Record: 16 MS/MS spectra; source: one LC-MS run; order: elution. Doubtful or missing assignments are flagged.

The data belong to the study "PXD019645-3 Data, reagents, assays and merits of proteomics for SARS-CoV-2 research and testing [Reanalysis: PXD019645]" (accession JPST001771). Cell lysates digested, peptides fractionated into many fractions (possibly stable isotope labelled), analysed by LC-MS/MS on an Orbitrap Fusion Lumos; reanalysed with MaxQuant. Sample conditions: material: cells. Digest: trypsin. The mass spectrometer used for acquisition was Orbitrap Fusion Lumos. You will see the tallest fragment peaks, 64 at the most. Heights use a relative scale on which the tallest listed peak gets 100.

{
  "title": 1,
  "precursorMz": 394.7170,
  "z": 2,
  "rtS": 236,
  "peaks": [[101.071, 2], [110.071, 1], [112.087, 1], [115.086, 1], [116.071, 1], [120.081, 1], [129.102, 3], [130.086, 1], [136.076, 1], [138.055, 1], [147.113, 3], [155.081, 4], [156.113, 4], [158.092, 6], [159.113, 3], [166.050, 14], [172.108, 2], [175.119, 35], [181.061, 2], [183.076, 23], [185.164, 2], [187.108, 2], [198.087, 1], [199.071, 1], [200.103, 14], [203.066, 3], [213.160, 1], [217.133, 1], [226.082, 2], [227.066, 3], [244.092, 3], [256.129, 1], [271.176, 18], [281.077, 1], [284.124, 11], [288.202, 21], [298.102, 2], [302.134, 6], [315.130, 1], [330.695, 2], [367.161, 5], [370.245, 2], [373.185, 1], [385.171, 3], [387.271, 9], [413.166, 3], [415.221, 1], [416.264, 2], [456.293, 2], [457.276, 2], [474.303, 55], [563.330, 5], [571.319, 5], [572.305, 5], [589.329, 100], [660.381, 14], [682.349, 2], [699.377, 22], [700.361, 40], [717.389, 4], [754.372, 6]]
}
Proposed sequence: AQDSVLR (0.99)
Molecular formula: C32H57N11O12
Calculated mass: 787.4188 Da
Precursor mass error: +0.8 ppm
Share of listed intensity explained: 81%
Observed mass: 787.419 Da
Order taken from the database: none
Peak assignments:
589.329 y5
474.303 y4
700.361 y6-NH3
175.119 y1
183.076 b2-NH3
699.377 y6-H2O
288.202 y2
271.176 y2-NH3
200.103 b2
284.124 DSV-H2O internal
387.271 y3
302.134 DSV internal
158.092 y1-NH3
572.305 y5-NH3
571.319 y5-H2O
717.389 y6
159.113 SV-CO internal
244.092 QD internal
203.066 DS internal
370.245 y3-NH3
187.108 SV internal
298.102 b3-NH3
172.108 a2
457.276 y4-NH3
456.293 y4-H2O
101.071 imm(Q)
185.164 VL-CO internal
213.160 VL internal
112.087 imm(R-NH3)
315.130 b3
415.221 DSVL internal

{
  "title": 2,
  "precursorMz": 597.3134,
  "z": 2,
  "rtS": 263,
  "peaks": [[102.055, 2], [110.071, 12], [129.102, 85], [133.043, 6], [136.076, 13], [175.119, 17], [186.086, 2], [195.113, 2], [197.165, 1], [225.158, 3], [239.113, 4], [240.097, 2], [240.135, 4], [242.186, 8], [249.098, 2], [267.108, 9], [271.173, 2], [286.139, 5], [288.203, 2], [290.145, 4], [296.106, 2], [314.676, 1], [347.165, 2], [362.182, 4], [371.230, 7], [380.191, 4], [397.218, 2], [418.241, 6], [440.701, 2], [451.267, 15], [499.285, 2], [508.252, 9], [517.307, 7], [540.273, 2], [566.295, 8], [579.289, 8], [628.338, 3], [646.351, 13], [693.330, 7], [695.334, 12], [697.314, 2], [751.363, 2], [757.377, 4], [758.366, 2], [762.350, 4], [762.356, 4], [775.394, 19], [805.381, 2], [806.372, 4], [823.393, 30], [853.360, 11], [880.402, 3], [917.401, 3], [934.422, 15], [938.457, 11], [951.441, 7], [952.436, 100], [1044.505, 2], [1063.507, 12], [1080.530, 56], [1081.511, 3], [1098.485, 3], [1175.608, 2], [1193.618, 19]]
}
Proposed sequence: IKEQEDYIR (0.99)
Molecular formula: C52H84N14O18
Calculated mass: 1192.6088 Da
Precursor mass error: +2.9 ppm
Share of listed intensity explained: 53%
Observed mass: 1192.612 Da
Order taken from the database: none
Peak assignments:
952.436 y7
1080.530 y8
823.393 y6
1193.618 p
175.119 y1
934.422 y7-H2O
451.267 y3
136.076 imm(Y)
695.334 y5
1063.507 y8-NH3
566.295 y4
242.186 b2
371.230 b3
806.372 y6-NH3
225.158 b2-NH3
805.381 y6-H2O
102.055 imm(E)
288.203 y2
499.285 b4
271.173 y2-NH3

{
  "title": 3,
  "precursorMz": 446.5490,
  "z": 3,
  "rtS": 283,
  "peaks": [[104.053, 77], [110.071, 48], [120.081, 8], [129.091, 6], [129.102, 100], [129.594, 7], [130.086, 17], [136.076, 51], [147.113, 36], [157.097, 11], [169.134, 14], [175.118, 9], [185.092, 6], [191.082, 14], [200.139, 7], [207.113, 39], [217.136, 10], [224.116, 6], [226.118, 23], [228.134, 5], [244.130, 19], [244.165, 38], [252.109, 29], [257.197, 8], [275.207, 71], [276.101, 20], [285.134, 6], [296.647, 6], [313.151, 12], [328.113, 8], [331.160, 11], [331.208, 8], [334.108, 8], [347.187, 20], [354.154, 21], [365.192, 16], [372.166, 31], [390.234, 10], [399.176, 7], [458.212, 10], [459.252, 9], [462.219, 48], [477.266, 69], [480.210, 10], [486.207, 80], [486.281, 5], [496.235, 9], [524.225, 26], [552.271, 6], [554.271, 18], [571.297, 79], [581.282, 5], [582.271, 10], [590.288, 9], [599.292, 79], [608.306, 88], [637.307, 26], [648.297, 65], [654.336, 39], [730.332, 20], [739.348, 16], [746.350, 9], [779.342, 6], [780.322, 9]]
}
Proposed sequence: SFHNLMMSDKK (0.99)
Molecular formula: C57H92N16O17S2
Calculated mass: 1336.6268 Da
Precursor mass error: -1.2 ppm
Share of listed intensity explained: 68%
Observed mass: 1336.625 Da
Order taken from the database: S1-F2
Peak assignments:
129.102 y1-H2O
608.306 y5
486.207 b4
599.292 b5
571.297 a5
104.053 imm(M)
275.207 y2
477.266 y4
110.071 imm(H)
207.113 a2
147.113 y1
372.166 b3
252.109 HN internal
354.154 b3-H2O
730.332 b6
244.130 DK internal
130.086 y1-NH3
739.348 y6
365.192 HNL internal
313.151 SDK-H2O internal
331.160 SDK internal
390.234 y3
582.271 b5-NH3
458.212 a4
496.235 HNLM internal
459.252 y4-H2O
334.108 MSD internal
257.197 y2-H2O
120.081 imm(F)
129.594 y2-NH3++
200.139 NL-CO internal
399.176 FHN internal
285.134 FH internal
224.116 HN-CO internal
552.271 y9++
228.134 NL internal
581.282 b5-H2O

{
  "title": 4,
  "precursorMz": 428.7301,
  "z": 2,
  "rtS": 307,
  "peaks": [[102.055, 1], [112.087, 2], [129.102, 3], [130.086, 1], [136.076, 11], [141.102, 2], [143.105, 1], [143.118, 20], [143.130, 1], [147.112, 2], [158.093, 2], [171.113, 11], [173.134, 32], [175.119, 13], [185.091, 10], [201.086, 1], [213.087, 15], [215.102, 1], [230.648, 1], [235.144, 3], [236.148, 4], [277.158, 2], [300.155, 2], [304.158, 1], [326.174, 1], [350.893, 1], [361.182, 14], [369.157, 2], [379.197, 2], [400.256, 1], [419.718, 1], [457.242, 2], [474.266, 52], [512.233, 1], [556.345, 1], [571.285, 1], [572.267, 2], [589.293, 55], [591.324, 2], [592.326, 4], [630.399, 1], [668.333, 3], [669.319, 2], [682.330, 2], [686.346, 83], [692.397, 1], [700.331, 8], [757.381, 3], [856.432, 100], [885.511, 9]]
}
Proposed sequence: VAPDLGER (0.99)
Molecular formula: C36H61N11O13
Calculated mass: 855.4450 Da
Precursor mass error: +0.7 ppm
Share of listed intensity explained: 60%
Observed mass: 855.446 Da
Order taken from the database: none
Peak assignments:
686.346 y6
589.293 y5
474.266 y4
143.118 a2
213.087 PD internal
361.182 y3
175.119 y1
171.113 b2
185.091 PD-CO internal
757.381 y7
668.333 y6-H2O
300.155 LGE internal
669.319 y6-NH3
572.267 y5-NH3
112.087 imm(R-NH3)
457.242 y4-NH3
158.093 y1-NH3
379.197 y7++
102.055 imm(E)
571.285 y5-H2O
304.158 y2
512.233 PDLGE internal

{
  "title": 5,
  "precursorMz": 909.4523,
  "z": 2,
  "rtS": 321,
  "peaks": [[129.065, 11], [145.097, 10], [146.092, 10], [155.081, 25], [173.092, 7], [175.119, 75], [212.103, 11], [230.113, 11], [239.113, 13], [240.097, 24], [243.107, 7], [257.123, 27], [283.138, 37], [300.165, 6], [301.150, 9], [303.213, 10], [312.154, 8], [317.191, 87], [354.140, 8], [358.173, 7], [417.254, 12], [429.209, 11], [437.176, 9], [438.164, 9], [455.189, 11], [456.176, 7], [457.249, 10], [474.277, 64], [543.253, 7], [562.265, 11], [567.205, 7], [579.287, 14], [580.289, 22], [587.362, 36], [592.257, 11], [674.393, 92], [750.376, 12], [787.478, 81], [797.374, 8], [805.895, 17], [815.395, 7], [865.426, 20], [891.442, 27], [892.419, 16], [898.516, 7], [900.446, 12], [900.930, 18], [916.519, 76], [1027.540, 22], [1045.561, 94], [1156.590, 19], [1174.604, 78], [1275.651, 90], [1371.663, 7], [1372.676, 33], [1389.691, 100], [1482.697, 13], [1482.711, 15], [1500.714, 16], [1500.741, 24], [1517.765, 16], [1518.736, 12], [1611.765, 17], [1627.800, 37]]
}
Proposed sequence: ATQQNTEEELSLGNKR (0.99)
Molecular formula: C73H124N24O30
Calculated mass: 1816.8915 Da
Precursor mass error: -0.8 ppm
Share of listed intensity explained: 72%
Observed mass: 1816.890 Da
Order taken from the database: A1-T2
Peak assignments:
1389.691 y12
1045.561 y9
674.393 y6
1275.651 y11
787.478 y7
1174.604 y10
916.519 y8
175.119 y1
474.277 y4
1627.800 y14-H2O
283.138 b3-H2O
587.362 y5
1372.676 y12-NH3
257.123 QQ internal
155.081 b2-H2O
865.426 y15-NH3++
1156.590 y10-H2O
900.930 p-NH3++
1517.765 y13
579.287 y10-NH3++
750.376 y13-H2O++
900.446 p-H2O++
417.254 y3
230.113 TQ internal
429.209 b4
212.103 TQ-H2O internal
457.249 y4-NH3
145.097 a2
303.213 y2
301.150 b3
173.092 b2
898.516 y8-H2O
543.253 b5
243.107 QN internal
358.173 TQQ internal
300.165 GNK internal

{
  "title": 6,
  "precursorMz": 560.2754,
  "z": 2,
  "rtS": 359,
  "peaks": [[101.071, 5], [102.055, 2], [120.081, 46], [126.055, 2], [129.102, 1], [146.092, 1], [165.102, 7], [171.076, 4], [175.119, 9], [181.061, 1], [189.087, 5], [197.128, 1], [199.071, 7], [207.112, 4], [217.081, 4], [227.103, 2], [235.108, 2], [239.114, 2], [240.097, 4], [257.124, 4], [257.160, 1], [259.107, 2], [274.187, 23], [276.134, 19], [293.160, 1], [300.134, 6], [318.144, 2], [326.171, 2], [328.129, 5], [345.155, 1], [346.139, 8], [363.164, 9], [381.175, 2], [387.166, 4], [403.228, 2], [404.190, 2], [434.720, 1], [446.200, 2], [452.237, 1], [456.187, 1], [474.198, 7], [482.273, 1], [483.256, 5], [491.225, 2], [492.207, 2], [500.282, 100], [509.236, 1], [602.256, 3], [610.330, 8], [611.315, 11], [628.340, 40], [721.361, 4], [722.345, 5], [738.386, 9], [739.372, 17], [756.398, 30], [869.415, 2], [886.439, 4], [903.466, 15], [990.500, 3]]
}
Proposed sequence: ESFQQPEVR (0.99)
Molecular formula: C48H74N14O17
Calculated mass: 1118.5356 Da
Precursor mass error: +0.5 ppm
Share of listed intensity explained: 87%
Observed mass: 1118.536 Da
Order taken from the database: none
Peak assignments:
500.282 y4
120.081 imm(F)
628.340 y5
756.398 y6
274.187 y2
276.134 FQ internal
739.372 y6-NH3
903.466 y7
611.315 y5-NH3
738.386 y6-H2O
175.119 y1
363.164 SFQ internal
346.139 b3-H2O
610.330 y5-H2O
474.198 b4-H2O
199.071 b2-H2O
483.256 y4-NH3
101.071 imm(Q)
189.087 a2
207.112 SF-CO internal
217.081 b2
257.124 QQ internal
886.439 y7-NH3
990.500 y8
602.256 b5-H2O
404.190 FQQ internal
403.228 y3
102.055 a1
491.225 SFQQ internal
492.207 b4
235.108 SF internal
227.103 PE internal
326.171 PEV internal
257.160 y2-NH3
345.155 SFQ-H2O internal
452.237 y7++
482.273 y4-H2O

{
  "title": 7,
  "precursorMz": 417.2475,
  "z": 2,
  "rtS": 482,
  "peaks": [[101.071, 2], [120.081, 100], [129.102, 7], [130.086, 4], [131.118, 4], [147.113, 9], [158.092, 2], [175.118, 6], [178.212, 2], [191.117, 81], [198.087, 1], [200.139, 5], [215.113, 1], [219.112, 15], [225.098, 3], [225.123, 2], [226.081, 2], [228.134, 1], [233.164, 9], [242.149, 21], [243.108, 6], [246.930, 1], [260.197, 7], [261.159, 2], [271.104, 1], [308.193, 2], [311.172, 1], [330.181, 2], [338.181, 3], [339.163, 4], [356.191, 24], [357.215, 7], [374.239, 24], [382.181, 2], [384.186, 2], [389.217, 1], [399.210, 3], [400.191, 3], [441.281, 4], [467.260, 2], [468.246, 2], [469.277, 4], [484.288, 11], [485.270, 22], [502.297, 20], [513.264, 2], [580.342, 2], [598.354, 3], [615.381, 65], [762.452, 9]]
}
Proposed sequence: AFLQNLK (0.99)
Molecular formula: C39H64N10O10
Calculated mass: 832.4807 Da
Precursor mass error: -0.3 ppm
Share of listed intensity explained: 89%
Observed mass: 832.480 Da
Order taken from the database: none
Peak assignments:
120.081 imm(F)
191.117 a2
615.381 y5
356.191 LQN internal
374.239 y3
485.270 y4-NH3
242.149 LQ internal
502.297 y4
219.112 b2
484.288 y4-H2O
233.164 FL-CO internal
147.113 y1
762.452 y6
357.215 y3-NH3
260.197 y2
129.102 y1-H2O
243.108 QN internal
200.139 NL-CO internal
469.277 LQNL internal
130.086 y1-NH3
598.354 y5-NH3
261.159 FL internal
101.071 imm(Q)
308.193 y5++
215.113 QN-CO internal
228.134 NL internal
389.217 FLQ internal

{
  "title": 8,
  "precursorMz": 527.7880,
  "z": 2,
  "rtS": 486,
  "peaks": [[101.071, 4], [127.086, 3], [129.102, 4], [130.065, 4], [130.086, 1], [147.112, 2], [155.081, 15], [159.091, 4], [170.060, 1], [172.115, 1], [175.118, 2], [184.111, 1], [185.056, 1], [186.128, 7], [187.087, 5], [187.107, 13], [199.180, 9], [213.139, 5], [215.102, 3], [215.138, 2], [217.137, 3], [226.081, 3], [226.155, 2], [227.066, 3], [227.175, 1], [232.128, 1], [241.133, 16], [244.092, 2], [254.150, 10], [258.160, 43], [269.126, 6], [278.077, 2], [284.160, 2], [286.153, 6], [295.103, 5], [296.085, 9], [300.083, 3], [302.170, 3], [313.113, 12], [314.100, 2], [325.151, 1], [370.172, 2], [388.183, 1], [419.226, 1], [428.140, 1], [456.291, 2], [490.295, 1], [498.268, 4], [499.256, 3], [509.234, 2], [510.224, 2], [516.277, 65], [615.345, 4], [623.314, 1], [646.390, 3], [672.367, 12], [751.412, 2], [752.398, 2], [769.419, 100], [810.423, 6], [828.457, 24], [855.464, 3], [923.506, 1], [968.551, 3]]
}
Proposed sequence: WVPGVPGNTK (0.99)
Molecular formula: C49H75N13O13
Calculated mass: 1053.5607 Da
Precursor mass error: +0.7 ppm
Share of listed intensity explained: 62%
Observed mass: 1053.561 Da
Order taken from the database: W1-V2, G7-T9
Peak assignments:
769.419 y8
516.277 y5
258.160 a2
155.081 PG internal
672.367 y7
254.150 VPG internal
286.153 b2
269.126 PGN internal
159.091 imm(W)
498.268 y5-H2O
615.345 y6
129.102 y1-H2O
499.256 y5-NH3
127.086 PG-CO internal
370.172 PGNT internal
752.398 y8-NH3
751.412 y8-H2O
147.112 y1
419.226 y4
130.086 y1-NH3

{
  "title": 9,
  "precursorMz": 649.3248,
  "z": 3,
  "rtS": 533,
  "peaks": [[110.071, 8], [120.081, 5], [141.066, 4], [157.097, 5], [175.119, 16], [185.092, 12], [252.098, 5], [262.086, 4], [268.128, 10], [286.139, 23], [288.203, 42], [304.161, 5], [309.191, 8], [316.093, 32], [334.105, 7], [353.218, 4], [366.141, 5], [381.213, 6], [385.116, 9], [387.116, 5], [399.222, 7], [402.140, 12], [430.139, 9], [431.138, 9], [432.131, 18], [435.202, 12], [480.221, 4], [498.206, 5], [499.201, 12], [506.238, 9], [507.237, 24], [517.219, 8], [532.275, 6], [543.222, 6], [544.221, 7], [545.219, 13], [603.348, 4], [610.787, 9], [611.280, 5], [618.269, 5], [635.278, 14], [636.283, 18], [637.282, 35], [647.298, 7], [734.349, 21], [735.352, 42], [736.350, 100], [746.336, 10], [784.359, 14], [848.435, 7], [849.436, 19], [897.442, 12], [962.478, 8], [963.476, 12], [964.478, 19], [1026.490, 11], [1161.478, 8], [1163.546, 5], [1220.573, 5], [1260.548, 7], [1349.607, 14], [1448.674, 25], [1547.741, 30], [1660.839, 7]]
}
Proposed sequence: none found
Observed mass: 1944.953 Da

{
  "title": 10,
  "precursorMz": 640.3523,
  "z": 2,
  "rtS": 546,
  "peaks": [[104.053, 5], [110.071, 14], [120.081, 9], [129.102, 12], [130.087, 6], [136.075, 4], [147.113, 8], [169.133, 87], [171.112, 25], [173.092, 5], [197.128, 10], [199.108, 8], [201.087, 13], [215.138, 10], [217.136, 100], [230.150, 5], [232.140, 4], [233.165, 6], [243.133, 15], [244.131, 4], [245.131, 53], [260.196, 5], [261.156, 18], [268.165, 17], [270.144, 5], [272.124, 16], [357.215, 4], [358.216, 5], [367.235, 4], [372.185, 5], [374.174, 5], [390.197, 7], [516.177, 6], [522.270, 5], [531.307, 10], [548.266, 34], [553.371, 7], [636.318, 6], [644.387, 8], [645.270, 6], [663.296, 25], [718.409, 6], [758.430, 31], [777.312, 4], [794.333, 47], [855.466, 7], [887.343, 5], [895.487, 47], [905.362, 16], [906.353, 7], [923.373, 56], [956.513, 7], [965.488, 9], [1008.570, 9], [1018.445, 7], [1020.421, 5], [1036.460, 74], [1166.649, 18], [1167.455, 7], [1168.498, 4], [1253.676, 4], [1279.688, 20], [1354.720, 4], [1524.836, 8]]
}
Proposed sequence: AEALHNIWLGR (0.99)
Molecular formula: C58H90N18O15
Calculated mass: 1278.6833 Da
Precursor mass error: +5.3 ppm
Share of listed intensity explained: 19%
Observed mass: 1278.690 Da
Order taken from the database: A1-E2, W8-L9, G10-R11
Peak assignments:
895.487 y7
758.430 y6
1279.688 p
272.124 b3
110.071 imm(H)
201.087 b2
531.307 y4
1008.570 y8
644.387 y5
522.270 b5
173.092 a2
244.131 a3
232.140 y2

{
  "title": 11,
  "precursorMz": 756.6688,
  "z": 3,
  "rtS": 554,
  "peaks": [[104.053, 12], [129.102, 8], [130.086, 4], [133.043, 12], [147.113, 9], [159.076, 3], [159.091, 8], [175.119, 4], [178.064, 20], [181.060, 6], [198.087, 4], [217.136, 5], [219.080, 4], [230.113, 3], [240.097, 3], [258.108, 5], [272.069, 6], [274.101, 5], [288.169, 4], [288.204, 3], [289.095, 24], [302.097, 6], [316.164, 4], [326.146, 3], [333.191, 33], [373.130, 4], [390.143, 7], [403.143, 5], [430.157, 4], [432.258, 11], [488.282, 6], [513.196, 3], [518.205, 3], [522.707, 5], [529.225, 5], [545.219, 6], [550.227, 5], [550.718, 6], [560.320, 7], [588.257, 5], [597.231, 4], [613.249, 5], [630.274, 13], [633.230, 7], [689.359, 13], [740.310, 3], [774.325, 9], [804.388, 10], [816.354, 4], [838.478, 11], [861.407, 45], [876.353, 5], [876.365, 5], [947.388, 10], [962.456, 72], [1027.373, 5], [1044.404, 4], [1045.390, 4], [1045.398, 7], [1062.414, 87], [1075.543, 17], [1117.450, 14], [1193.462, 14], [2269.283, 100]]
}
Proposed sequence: C[Carbamidomethyl]QTQDKDADMLTGDEQVWK (0.99)
Molecular formula: C93H146N26O36S2
Calculated mass: 2266.9834 Da
Precursor mass error: +0.5 ppm
Share of listed intensity explained: 64%
Observed mass: 2266.985 Da
Order taken from the database: C1-Q2, K6-D7
Peak assignments:
1062.414 b9
962.456 y8
861.407 y7
333.191 y2
289.095 b2
1075.543 y9
1193.462 b10
689.359 y5
104.053 imm(M)
133.043 a1
432.258 y3
947.388 b8
804.388 y6
147.113 y1
159.091 imm(W)
129.102 y1-H2O
633.230 b5
390.143 b3
560.320 y4
272.069 b2-NH3
302.097 DAD internal
274.101 TGD internal
522.707 b9-H2O++
876.353 b7
403.143 TGDE internal
258.108 EQ internal
1045.390 b9-NH3
597.231 b10++
130.086 y1-NH3
316.164 y2-NH3
1044.404 b9-H2O
430.157 GDEQ internal
518.205 b4
230.113 QT internal
159.076 TG internal
240.097 EQ-H2O internal

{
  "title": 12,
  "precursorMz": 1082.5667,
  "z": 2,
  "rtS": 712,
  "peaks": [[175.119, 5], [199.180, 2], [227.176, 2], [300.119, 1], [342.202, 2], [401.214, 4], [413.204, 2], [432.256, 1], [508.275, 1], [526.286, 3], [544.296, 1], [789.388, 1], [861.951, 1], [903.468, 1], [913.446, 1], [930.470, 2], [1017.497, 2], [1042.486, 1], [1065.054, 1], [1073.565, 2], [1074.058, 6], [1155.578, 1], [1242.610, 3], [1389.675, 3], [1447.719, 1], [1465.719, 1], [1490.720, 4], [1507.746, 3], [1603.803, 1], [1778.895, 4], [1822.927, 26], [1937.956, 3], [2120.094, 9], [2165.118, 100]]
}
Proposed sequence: LLDTTITFSLEQSGTRPER (0.90)
Molecular formula: C93H154N26O33
Calculated mass: 2163.1172 Da
Precursor mass error: +0.8 ppm
Share of listed intensity explained: 38%
Observed mass: 2163.119 Da
Order taken from the database: T7-E11, Q12-R16, P17-E18
Peak assignments:
1822.927 y16
1074.058 p-NH3++
175.119 y1
1490.720 y13-NH3
401.214 y3
1937.956 y17
1242.610 y11-NH3
1389.675 y12-NH3
1507.746 y13
526.286 b5-H2O
199.180 a2
930.470 y8
1073.565 p-H2O++
342.202 b3
227.176 b2
913.446 y8-NH3
1042.486 y9-NH3
544.296 b5
1155.578 y10-NH3
1603.803 y14-NH3

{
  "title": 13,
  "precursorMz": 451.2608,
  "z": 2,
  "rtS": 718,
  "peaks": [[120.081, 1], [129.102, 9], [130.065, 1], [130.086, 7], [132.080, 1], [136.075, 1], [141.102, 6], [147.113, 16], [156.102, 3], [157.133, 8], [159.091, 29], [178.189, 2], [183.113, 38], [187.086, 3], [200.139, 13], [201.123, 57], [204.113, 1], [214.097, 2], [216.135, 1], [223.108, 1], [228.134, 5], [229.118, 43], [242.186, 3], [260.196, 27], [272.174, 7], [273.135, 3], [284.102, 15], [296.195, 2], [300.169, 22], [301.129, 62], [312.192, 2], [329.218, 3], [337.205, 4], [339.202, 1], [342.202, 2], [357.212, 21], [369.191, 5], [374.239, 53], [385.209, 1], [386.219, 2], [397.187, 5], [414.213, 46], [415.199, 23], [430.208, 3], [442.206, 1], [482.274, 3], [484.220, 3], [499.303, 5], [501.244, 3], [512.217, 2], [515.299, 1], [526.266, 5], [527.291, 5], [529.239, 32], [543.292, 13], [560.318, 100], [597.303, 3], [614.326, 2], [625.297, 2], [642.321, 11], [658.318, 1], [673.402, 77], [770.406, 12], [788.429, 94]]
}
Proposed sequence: LDIWNIK (0.95)
Molecular formula: C43H68N10O11
Calculated mass: 900.5069 Da
Precursor mass error: +0.2 ppm
Share of listed intensity explained: 84%
Observed mass: 900.507 Da
Order taken from the database: none
Peak assignments:
560.318 y4
788.429 y6
673.402 y5
301.129 WN internal
201.123 a2
374.239 y3
414.213 IWN internal
229.118 b2
529.239 DIWN internal
159.091 imm(W)
260.196 y2
415.199 DIW internal
300.169 IW internal
357.212 y3-NH3
147.113 y1
543.292 y4-NH3
200.139 NI-CO internal
642.321 b5
129.102 y1-H2O
130.086 y1-NH3
272.174 IW-CO internal
228.134 NI internal
337.205 y5++
242.186 y2-H2O
273.135 WN-CO internal
614.326 a5
342.202 b3
625.297 b5-NH3

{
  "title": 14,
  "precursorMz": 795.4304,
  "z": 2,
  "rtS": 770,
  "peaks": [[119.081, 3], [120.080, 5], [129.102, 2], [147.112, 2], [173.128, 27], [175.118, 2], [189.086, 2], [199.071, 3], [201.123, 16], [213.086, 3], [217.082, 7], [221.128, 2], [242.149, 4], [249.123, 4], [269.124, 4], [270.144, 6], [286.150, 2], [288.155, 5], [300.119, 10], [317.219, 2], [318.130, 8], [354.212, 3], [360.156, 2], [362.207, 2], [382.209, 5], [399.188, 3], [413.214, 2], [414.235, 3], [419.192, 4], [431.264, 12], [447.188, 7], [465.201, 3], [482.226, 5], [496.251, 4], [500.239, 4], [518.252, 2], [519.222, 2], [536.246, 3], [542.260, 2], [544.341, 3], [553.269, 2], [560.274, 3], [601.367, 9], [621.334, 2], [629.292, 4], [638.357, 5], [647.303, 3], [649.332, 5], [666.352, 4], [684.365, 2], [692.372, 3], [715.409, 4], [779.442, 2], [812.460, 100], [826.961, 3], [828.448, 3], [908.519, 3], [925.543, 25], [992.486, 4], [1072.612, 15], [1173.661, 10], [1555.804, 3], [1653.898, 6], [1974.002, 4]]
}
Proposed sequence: SLSETFLPNGINGIK (0.99)
Molecular formula: C71H116N18O23
Calculated mass: 1588.8461 Da
Precursor mass error: +0.1 ppm
Share of listed intensity explained: 77%
Observed mass: 1588.846 Da
Order taken from the database: S1-L2, G13-I14
Peak assignments:
812.460 y8
173.128 a2
925.543 y9
201.123 b2
1072.612 y10
431.264 y4
300.119 SET-H2O internal
1173.661 y11
601.367 y6
318.130 SET internal
217.082 SE internal
270.144 b3-H2O
288.155 b3
120.080 imm(F)
382.209 LPNG internal
496.251 PNGIN internal
269.124 PNG internal
500.239 b5-H2O
715.409 y7
249.123 TF internal
465.201 SETF internal
647.303 b6-H2O
199.071 SE-H2O internal
908.519 y9-NH3
414.235 y4-NH3
544.341 y5
399.188 b4-H2O
221.128 TF-CO internal
129.102 y1-H2O
317.219 y3
362.207 TFL internal
553.269 PNGING internal
518.252 b5
189.086 SE-CO internal
147.112 y1

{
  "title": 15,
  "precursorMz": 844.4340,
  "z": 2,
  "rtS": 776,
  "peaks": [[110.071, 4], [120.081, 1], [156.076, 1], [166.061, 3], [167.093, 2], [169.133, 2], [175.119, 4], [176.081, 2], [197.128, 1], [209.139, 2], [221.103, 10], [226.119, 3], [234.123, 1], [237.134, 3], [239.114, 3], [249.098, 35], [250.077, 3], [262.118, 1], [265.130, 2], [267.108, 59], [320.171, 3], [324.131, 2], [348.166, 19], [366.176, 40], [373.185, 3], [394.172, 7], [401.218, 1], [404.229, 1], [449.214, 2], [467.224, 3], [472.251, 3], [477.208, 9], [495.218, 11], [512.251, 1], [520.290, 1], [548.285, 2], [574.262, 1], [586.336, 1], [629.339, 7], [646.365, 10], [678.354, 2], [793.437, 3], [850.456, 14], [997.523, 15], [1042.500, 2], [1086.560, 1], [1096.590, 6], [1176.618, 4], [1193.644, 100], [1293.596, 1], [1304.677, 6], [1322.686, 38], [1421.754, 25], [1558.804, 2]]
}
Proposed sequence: EHVEPVFGFPQFVR (0.99)
Molecular formula: C81H114N20O20
Calculated mass: 1686.8518 Da
Precursor mass error: +1.0 ppm
Share of listed intensity explained: 91%
Observed mass: 1686.853 Da
Order taken from the database: P10-V13
Peak assignments:
1193.644 y10
267.108 b2
366.176 b3
1322.686 y11
249.098 b2-H2O
1421.754 y12
348.166 b3-H2O
997.523 y8
850.456 y7
495.218 b4
646.365 y5
477.208 b4-H2O
629.339 y5-NH3
1304.677 y11-H2O
1096.590 y9
175.119 y1
110.071 imm(H)
1176.618 y10-NH3
373.185 FPQ internal
239.114 a2
793.437 y6
472.251 PQFV internal
226.119 PQ internal
237.134 HV internal
467.224 a4
449.214 FGFP internal
209.139 HV-CO internal
169.133 PV-CO internal
548.285 PVFGF internal
1042.500 b9
1558.804 y13
120.081 imm(F)
197.128 PV internal
404.229 y3-NH3
574.262 b5-H2O
401.218 PVFG internal

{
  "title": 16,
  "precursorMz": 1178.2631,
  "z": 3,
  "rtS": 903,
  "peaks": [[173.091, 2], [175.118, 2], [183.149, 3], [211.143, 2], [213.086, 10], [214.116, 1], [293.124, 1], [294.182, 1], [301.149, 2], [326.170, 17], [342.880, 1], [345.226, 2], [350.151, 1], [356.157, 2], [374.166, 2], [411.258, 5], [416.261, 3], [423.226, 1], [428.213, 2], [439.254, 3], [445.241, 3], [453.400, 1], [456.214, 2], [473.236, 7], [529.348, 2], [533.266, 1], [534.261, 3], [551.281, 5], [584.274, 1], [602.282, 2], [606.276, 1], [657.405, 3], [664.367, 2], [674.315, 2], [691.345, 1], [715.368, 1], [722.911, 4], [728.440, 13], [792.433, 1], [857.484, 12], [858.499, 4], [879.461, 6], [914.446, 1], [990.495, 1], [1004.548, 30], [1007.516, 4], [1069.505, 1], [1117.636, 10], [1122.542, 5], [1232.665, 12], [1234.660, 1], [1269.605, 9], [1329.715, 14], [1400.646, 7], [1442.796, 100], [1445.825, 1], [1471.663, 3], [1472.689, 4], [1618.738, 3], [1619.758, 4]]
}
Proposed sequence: unidentified
Observed mass: 3531.767 Da